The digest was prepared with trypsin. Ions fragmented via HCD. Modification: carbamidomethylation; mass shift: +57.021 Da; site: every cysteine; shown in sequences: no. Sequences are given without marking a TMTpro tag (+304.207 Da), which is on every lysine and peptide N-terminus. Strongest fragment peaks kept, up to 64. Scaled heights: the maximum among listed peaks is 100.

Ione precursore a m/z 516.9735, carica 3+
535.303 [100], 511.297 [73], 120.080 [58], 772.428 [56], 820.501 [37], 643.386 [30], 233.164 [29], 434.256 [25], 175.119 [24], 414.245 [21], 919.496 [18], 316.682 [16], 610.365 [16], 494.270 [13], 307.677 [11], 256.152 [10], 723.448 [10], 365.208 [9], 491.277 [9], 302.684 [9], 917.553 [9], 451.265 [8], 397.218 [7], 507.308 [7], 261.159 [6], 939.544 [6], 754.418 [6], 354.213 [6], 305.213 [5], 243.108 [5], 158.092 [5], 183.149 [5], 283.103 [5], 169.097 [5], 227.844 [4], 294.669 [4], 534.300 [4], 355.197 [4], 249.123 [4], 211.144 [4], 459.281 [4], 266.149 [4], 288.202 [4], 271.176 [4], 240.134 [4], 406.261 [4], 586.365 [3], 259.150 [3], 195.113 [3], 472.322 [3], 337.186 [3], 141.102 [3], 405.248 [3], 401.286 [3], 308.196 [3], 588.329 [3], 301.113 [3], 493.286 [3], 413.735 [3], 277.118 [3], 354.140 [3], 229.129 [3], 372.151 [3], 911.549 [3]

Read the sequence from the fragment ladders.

Neutral precursor mass: 1547.899 Da, from m/z 516.9735 at charge 3+.

y series (read from the C-terminus; start 19.018, water plus a proton):
y1 175.119: +156.101 = R
y? 414.245: +239.126 = a stretch of undetermined residues
y? 511.297: +97.052 = P
y? 610.365: +99.068 = V
y? 723.448: +113.083 = L/I
y? 820.501: +97.053 = P
y? 917.553: +97.052 = P
How far from the last y ion to MH+? 631.35 = a stretch of undetermined residues

b ions, from the N-terminus, starting at a proton (1.007):
b1 434.256: +433.249 = E with the terminal +304.21
b2 535.303: +101.047 = T
b? 939.544: +404.241 = a stretch of undetermined residues

Joining the ladders at b 535.303 and y 917.553: 97.06 = P

The steps fix ETPPPLVP{239.126}R, where a mass stands for residues that they leave open. Leu and Ile weigh the same, so both are written L.

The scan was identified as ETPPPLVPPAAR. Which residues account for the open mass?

- PAA: calculated 239.127, observed 239.126
Calculated mass 1547.900 Da; observed 1547.899 Da.

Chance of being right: 0.99
Marked peaks: 141.102: PA-CO internal; 158.092: y1-NH3; 169.097: PA internal; 175.119: y1; 183.149: PL-CO internal; 195.113: PP internal; 211.144: PL internal; 229.129: y2-NH3; 240.134: PAA internal; 256.152: y5 2+; 266.149: PPA internal; 305.213: whole tag; 308.196: PPL internal; 337.186: PPAA internal; 397.218: y4-NH3; 405.248: PPPL internal; 406.261: a1; 414.245: y4; 434.256: b1; 459.281: y9 2+; 494.270: y5-NH3; 507.308: a2; 511.297: y5; 535.303: b2; 610.365: y6; 723.448: y7; 820.501: y8; 911.549: a6; 917.553: y9; 939.544: b6